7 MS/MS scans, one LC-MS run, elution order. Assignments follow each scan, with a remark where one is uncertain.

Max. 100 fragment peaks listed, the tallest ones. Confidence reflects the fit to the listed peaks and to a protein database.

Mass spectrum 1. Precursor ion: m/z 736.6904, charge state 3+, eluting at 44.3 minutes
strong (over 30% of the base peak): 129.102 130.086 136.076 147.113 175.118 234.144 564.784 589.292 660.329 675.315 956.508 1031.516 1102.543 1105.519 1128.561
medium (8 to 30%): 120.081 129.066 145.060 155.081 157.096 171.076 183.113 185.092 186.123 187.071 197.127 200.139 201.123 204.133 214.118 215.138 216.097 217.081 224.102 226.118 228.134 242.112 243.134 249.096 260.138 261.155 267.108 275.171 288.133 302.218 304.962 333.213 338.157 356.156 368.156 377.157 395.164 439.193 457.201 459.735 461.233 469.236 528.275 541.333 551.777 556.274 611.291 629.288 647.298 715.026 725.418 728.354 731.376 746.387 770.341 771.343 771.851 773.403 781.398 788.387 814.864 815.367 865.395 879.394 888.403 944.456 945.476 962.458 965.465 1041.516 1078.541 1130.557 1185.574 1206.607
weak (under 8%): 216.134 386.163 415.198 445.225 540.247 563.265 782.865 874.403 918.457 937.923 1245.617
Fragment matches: 147.113 is y1 +K, 234.144 is y2 +S, 333.213 is y3 +V, 781.398 is y7, 918.457 is y8 +H, 459.735 is y8^2, 1102.543 is y10 +PS, 551.777 is y10^2, 415.198 is b3 +REE, 528.275 is b4 +I, 675.315 is b5 +M[Oxidation], 338.157 is b5^2, 788.387 is b6 +I, 445.225 is b7^2 +T, 1105.519 is b9 +SE, 771.343 is b13^2, 814.864 is b14^2 +S, 888.403 is b15^2 +F, 937.923 is b16^2 +V, 129.102 is y1-H2O, 130.086 is y1-NH3, 216.134 is y2-H2O, 1041.516 is b9-CH4SO, 879.394 is b15-H2O^2, 715.026 is parent-CH4SO^3, 120.081 is imm F, 771.851 is b13^2 iso1, 815.367 is b14^2 iso1
Possible sequences: {"REEIM[Oxidation]ITSEPSHDSFVVSK selected as M+1": "secure"}
Cleavages seen: 14 of 18 | Protein's organism: Mus musculus

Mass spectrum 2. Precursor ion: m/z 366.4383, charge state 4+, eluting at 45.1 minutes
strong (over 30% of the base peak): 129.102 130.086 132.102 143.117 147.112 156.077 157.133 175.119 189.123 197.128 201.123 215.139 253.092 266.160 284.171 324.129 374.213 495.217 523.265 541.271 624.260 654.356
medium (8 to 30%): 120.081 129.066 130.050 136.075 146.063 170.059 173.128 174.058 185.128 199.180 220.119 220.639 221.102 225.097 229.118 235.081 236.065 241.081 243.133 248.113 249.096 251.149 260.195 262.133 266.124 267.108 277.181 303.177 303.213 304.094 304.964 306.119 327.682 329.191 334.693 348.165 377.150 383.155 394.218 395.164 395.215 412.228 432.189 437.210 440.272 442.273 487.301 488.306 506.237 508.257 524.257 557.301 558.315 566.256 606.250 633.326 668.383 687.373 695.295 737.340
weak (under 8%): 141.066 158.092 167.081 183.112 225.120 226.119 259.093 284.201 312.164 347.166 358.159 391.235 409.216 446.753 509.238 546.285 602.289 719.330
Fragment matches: 147.112 is y1 +K, 284.171 is y2 +H, 412.228 is y3 +Q, 541.271 is y4 +E, 654.356 is y5 +L, 327.682 is y5^2, 324.129 is b3 +ADH, 437.210 is b4 +L, 566.256 is b5 +E, 695.295 is b6 +E, 129.102 is y1-H2O, 130.086 is y1-NH3, 266.160 is y2-H2O, 394.218 is y3-H2O, 523.265 is y4-H2O, 262.133 is y4-H2O^2, 306.119 is b3-H2O, 409.216 is a4, 395.164 is int. EQH, 495.217 is int. DHLE, 509.238 is int. HLEE
Possible sequences: {"ADHLEELLEQHK selected as M+1": "secure"}
Cleavages seen: 9 of 11 | Protein's organism: Mus musculus

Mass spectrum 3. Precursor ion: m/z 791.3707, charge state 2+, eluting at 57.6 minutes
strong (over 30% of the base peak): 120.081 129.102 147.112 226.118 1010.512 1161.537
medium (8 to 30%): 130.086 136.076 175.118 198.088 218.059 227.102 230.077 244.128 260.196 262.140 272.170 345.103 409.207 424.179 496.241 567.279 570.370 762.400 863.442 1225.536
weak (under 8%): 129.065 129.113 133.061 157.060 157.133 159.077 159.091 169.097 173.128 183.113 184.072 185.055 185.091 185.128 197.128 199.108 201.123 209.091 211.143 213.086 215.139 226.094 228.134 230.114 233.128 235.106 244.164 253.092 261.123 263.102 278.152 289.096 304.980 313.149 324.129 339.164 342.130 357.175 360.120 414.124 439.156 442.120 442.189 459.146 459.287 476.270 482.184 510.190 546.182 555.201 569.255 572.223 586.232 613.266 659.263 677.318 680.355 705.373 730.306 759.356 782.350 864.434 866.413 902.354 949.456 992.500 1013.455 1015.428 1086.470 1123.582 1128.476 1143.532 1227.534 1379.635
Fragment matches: 147.112 is y1 +K, 260.196 is y2 +L, 476.270 is y4 +SE, 705.373 is y6 +TQ, 762.400 is y7 +G, 863.442 is y8 +T, 1010.512 is y9 +F, 230.077 is b2 +NN[Deamidated], 345.103 is b3 +D, 459.146 is b4 +N, 572.223 is b5 +L, 129.102 is y1-H2O, 130.086 is y1-NH3, 992.500 is y9-H2O, 442.120 is b4-NH3, 555.201 is b5-NH3, 120.081 is imm F
Possible sequences: {"NN[Deamidated]DNLFTGTQSELK": "favoured", "N[Deamidated]NDNLFTGTQSELK": "outside chance"}
The fragments leave the site open.
Protein's organism: Mus musculus

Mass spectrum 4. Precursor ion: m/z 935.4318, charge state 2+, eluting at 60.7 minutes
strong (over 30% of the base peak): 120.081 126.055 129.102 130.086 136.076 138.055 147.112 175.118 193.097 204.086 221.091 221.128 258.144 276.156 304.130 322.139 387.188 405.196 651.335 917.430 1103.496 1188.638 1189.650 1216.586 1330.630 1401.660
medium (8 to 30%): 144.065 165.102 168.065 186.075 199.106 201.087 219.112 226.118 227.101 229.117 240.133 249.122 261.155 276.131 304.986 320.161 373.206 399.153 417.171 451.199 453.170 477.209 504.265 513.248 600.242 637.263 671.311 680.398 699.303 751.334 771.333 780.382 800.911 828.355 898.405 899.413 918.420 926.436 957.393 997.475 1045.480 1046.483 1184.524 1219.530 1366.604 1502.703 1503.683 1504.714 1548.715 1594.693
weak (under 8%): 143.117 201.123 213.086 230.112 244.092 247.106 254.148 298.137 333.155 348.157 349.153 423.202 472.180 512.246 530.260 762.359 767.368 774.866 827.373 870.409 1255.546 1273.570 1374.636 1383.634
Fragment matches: 147.112 is y1 +K, 276.156 is y2 +E, 405.196 is y3 +E, 504.265 is y4 +V, 651.335 is y5 +F, 780.382 is y6 +E, 917.430 is y7 +H, 1046.483 is y8 +E, 1103.496 is y9 +G, 1216.586 is y10 +L, 1330.630 is y11 +N, 1401.660 is y12 +A, 1548.715 is y13 +F, 774.866 is y13^2, 221.091 is b2 +GY, 322.139 is b3 +T, 767.368 is b7, 1219.530 is b11, 1366.604 is b12 +F, 1594.693 is b14 +VE, 129.102 is y1-H2O, 130.086 is y1-NH3, 258.144 is y2-H2O, 387.188 is y3-H2O, 762.359 is y6-H2O, 899.413 is y7-H2O, 1383.634 is y12-H2O, 898.405 is y15-NH3^2, 304.130 is b3-H2O, 451.199 is b4-H2O, 637.263 is b6-NH3, 193.097 is a2, 926.436 is parent-H2O^2, 201.123 is int. VE-CO, 219.112 is int. FA, 221.128 is int. TF-CO, 229.117 is int. VE, 249.122 is int. TF, 320.161 is int. TFA, 333.155 is int. FAN, 453.170 is int. GEHE, 120.081 is imm F, 136.076 is imm Y
Possible sequences: {"GYTFANLGEHEFVEEK": "secure"}
Cleavages seen: 14 of 15 | Protein's organism: Mus musculus

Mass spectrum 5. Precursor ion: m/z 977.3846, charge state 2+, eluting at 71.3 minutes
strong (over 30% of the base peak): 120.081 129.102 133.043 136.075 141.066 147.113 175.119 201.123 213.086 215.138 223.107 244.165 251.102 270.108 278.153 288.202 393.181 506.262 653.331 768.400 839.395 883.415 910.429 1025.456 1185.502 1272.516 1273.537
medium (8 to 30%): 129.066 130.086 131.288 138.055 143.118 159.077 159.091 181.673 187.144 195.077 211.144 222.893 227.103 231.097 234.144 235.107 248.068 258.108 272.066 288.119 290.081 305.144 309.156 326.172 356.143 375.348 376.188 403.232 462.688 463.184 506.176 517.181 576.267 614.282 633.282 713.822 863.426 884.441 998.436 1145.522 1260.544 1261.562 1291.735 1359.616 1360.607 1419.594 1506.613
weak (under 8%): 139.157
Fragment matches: 147.113 is y1 +K, 278.153 is y2 +M, 393.181 is y3 +D, 506.262 is y4 +L, 653.331 is y5 +F, 839.395 is y7 +GE, 910.429 is y8 +A, 1025.456 is y9 +N[Deamidated], 1185.502 is y10 +C[Carbamidomethyl], 1272.516 is y11 +S, 1419.594 is y12 +F, 1506.613 is y13 +S, 159.077 is b2 +GT, 288.119 is b3 +E, 129.102 is y1-H2O, 130.086 is y1-NH3, 141.066 is b2-H2O, 270.108 is b3-H2O, 517.181 is b5-H2O, 129.066 is int. AG, 213.086 is int. TE-H2O, 231.097 is int. TE, 235.107 is int. SF, 248.068 is int. C[Carbamidomethyl]S, 258.108 is int. AGE, 290.081 is int. EC[Carbamidomethyl], 376.188 is int. FLD, 120.081 is imm F, 133.043 is imm C(cam)
Possible sequences: {"GTEC[Carbamidomethyl]SFSC[Carbamidomethyl]N[Deamidated]AGEFLDMK": "secure"}
Cleavages seen: 14 of 16 | Protein's organism: Mus musculus

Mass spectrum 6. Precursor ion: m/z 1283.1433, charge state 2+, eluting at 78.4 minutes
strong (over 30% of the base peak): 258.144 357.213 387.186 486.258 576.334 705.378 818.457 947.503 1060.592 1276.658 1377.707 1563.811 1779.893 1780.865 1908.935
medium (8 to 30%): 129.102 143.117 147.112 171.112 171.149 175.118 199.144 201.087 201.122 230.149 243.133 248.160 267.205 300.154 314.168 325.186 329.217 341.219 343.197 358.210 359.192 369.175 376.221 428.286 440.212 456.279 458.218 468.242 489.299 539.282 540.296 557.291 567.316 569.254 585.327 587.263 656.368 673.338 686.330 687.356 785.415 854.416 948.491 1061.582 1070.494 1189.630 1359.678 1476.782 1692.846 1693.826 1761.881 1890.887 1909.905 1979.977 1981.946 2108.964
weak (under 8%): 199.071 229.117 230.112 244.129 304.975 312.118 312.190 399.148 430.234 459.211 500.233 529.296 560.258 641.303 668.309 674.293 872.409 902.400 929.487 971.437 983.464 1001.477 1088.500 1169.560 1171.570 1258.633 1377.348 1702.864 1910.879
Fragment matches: 147.112 is y1 +K, 248.160 is y2 +T, 376.221 is y3 +Q, 489.299 is y4 +L, 576.334 is y5 +S, 705.378 is y6 +E, 818.457 is y7 +I, 947.503 is y8 +E, 1060.592 is y9 +L, 1189.630 is y10 +E, 1276.658 is y11 +S, 1377.707 is y12 +T, 1476.782 is y13 +V, 1563.811 is y14 +S, 1692.846 is y15 +E, 1779.893 is y16 +S, 1908.935 is y17 +E, 1979.977 is y18 +A, 199.144 is b2 +VV, 343.197 is b4 +SG, 456.279 is b5 +L, 585.327 is b6 +E, 656.368 is b7 +A, 785.415 is b8 +E, 1001.477 is b10 +SE, 1088.500 is b11 +S, 129.102 is y1-H2O, 230.149 is y2-H2O, 358.210 is y3-H2O, 359.192 is y3-NH3, 687.356 is y6-H2O, 929.487 is y8-H2O, 1258.633 is y11-H2O, 1359.678 is y12-H2O, 1761.881 is y16-H2O, 1890.887 is y17-H2O, 325.186 is b4-H2O, 567.316 is b6-H2O, 854.416 is b9-H2O, 983.464 is b10-H2O, 1070.494 is b11-H2O, 1169.560 is b12-H2O, 171.149 is a2, 428.286 is a5, 143.117 is int. GL-CO, 171.112 is int. GL, 201.087 is int. EA, 201.122 is int. VT, 230.112 is int. QT, 243.133 is int. LE, 244.129 is int. VSG, 258.144 is int. SGL, 300.154 is int. GLE, 314.168 is int. LEA, 357.213 is int. VSGL, 387.186 is int. SGLE, 459.211 is int. SELE
Possible sequences: {"VVSGLEAESESVTSELEIESLQTK selected as M+1": "secure"}
Cleavages seen: 21 of 23 | Protein's organism: Mus musculus

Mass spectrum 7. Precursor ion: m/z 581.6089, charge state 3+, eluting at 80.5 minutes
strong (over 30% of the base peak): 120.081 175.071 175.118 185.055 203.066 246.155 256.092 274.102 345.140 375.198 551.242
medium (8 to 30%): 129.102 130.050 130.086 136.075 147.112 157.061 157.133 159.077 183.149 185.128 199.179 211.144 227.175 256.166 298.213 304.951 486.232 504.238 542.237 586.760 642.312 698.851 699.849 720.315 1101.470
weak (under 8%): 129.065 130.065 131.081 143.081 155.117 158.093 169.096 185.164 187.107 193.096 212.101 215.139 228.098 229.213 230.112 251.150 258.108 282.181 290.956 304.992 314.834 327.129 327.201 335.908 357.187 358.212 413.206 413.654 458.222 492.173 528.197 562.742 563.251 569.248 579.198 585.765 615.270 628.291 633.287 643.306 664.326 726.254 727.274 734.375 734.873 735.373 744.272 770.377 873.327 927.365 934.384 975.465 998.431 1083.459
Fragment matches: 175.118 is y1 +R, 246.155 is y2 +A, 375.198 is y3 +E, 504.238 is y4 +E, 744.272 is y6 +SE[Cation:Al], 1101.470 is y9 +PLF, 551.242 is y9^2, 586.760 is y10^2 +A, 643.306 is y11^2 +L, 699.849 is y12^2 +L, 203.066 is b2 +DS, 274.102 is b3 +A, 345.140 is b4 +A, 458.222 is b5 +L, 158.093 is y1-NH3, 357.187 is y3-H2O, 486.232 is y4-H2O, 873.327 is y7-H2O, 1083.459 is y9-H2O, 542.237 is y9-H2O^2, 185.055 is b2-H2O, 256.092 is b3-H2O, 327.129 is b4-H2O, 175.071 is a2, 131.081 is int. SA-CO, 143.081 is int. AA, 157.133 is int. AL-CO, 159.077 is int. SA, 169.096 is int. AP, 183.149 is int. PL-CO, 185.128 is int. AL, 199.179 is int. LL-CO, 211.144 is int. PL, 212.101 is int. SAA-H2O, 227.175 is int. LL, 230.112 is int. SAA, 256.166 is int. AAL, 282.181 is int. LAP, 298.213 is int. ALL, 358.212 is int. PLF, 120.081 is imm F
Possible sequences: {"DSAALLAPLFSEEEAR + an aluminium ion in place of three protons (+23.958 Da) (site open)": "probable"}
Protein's organism: Mus musculus

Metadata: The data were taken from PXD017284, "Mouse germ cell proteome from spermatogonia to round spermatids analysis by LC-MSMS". Taxon: Mus musculus. Proteomic profiling of mouse male germ cells isolated at nine sub-stages of spermatogenesis, from spermatogonia through meiosis to round spermatids. Each sample's peptides were split into five high-pH fractions and each fraction was analysed three times. Conditions of this sample: material: male germ cells; time: round spermatids; fraction: fraction 1. Proteins were digested with trypsin. MS instrument: Q Exactive HF | fragmentation: HCD.